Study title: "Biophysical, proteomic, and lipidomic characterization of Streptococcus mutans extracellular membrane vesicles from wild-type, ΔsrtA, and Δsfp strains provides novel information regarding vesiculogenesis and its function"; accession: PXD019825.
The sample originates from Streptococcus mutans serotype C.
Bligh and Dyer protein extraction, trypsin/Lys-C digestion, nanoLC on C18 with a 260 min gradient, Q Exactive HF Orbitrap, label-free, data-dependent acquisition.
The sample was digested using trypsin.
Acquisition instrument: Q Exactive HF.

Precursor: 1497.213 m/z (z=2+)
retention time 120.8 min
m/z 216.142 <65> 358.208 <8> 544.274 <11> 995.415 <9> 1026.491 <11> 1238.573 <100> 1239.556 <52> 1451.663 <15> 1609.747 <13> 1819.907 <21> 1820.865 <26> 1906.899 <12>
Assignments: 358.208 y3 | 544.274 y5 | 1026.491 y9 | 1238.573 y11 | 1451.663 y13 | 1609.747 y15 | 1819.907 y17 | 1906.899 y18
Sequences that fit:
- WNLGDGTITESPISANVPDFTSFGENPK (prob. 90%)
PTMs: none | Formula: C133H197N33O46 | Explained intensity: 56% | Source protein: ABC transporter, membrane protein (SMU_248, Q8DW31) | Organism: Streptococcus mutans | Order not fixed by the main ion series: W1-E10, P12-I13, S14-A15, N16-V17, P18-D19, F20-F23, G24-E25, N26-K28